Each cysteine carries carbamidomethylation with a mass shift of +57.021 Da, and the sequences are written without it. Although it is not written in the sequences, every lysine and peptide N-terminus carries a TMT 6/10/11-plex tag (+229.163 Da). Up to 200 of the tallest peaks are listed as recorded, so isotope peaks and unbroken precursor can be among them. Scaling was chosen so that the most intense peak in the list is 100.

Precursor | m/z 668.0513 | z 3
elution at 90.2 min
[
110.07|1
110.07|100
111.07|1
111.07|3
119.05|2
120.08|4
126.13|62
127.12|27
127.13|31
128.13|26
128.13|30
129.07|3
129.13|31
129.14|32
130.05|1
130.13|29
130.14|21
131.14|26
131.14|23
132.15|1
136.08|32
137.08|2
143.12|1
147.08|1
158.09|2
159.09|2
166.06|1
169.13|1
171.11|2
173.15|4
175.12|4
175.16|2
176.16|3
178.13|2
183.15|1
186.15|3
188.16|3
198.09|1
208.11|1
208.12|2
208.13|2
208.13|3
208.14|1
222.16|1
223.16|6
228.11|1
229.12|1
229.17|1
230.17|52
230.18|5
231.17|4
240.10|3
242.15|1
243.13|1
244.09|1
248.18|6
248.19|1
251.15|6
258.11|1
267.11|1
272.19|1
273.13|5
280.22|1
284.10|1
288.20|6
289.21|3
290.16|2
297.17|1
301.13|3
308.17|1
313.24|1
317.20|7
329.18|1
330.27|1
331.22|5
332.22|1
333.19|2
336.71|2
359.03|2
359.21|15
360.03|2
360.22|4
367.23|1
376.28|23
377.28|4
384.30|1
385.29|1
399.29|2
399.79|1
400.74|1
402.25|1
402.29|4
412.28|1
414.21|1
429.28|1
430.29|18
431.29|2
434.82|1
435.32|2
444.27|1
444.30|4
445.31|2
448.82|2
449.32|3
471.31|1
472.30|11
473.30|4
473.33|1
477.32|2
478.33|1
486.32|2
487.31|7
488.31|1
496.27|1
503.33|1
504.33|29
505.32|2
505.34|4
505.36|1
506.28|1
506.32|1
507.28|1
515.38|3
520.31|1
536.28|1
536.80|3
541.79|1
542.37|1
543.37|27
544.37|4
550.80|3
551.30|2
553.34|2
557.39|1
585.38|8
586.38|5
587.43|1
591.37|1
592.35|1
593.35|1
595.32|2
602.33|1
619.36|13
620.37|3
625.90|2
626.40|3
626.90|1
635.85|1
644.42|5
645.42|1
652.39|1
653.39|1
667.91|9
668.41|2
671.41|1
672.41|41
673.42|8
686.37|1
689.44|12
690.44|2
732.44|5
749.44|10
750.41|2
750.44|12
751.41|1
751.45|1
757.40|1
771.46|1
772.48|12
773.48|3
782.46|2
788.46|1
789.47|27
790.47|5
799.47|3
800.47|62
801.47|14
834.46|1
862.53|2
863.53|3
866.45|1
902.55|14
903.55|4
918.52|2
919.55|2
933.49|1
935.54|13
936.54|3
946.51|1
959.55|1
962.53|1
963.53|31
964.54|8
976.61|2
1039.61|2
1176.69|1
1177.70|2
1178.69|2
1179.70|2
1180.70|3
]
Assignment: SLLEQYHLGLDQK (prob. 99%)
Molecular formula: C85[13C]8H150N20[15N]2O26
Monoisotopic mass: 2001.1301 Da
Intensity explained: 77%
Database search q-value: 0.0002
Protein match: Beta-glucuronidase (GUSB, P08236)
Taxon: Homo sapiens
Observed mass: 2001.132 Da
Stretches of unproven order: none
Explained peaks: 110.07 (imm(H)); 111.07 (imm(H) M+1); 126.13 (tag reporter); 127.12 (tag reporter); 127.13 (tag reporter); 128.13 (tag reporter); 128.13 (tag reporter); 129.13 (tag reporter); 129.14 (tag reporter); 130.13 (tag reporter); 130.14 (tag reporter); 131.14 (tag reporter); 131.14 (tag reporter); 132.15 (tag reporter M+1); 136.08 (imm(Y)); 137.08 (imm(Y) M+1); 143.12 (internal LG-CO); 171.11 (internal LG); 223.16 (internal HL-CO); 229.12 (internal LD); 230.17 (whole tag); 231.17 (whole tag M+1); 240.10 (internal EQ-H2O); 243.13 (internal LE); 244.09 (internal DQ); 251.15 (internal HL); 258.11 (internal EQ); 273.13 (internal YH-CO); 301.13 (internal YH); 308.17 (internal HLG); 317.20 (b1); 376.28 (y1); 377.28 (y1 M+1); 402.29 (a2); 412.28 (b2-H2O); 414.21 (internal YHL); 430.29 (b2); 431.29 (b2 M+1); 486.32 (y2-H2O); 487.31 (y2-NH3); 488.31 (y2-NH3 M+1); 504.33 (y2); 505.34 (y2 M+1); 515.38 (a3); 520.31 (y7^2); 541.79 (b7-H2O^2); 543.37 (b3); 544.37 (b3 M+1); 550.80 (b7^2); 551.30 (b7^2 M+1); 602.33 (y3-NH3); 619.36 (y3); 620.37 (y3 M+1); 635.85 (b9^2); 644.42 (a4); 645.42 (a4 M+1); 672.41 (b4); 673.42 (b4 M+1); 732.44 (y4); 771.46 (y5-H2O); 772.48 (a5); 773.48 (a5 M+1); 782.46 (b5-H2O); 789.47 (y5); 790.47 (y5 M+1); 800.47 (b5); 801.47 (b5 M+1); 902.55 (y6); 903.55 (y6 M+1); 935.54 (a6); 936.54 (a6 M+1); 946.51 (b6-NH3); 963.53 (b6); 964.54 (b6 M+1); 1039.61 (y7)

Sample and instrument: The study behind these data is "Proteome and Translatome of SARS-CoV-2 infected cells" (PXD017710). Sample species: Homo sapiens. Digest: trypsin. Acquisition details: instrument Q Exactive HF, fragmentation HCD.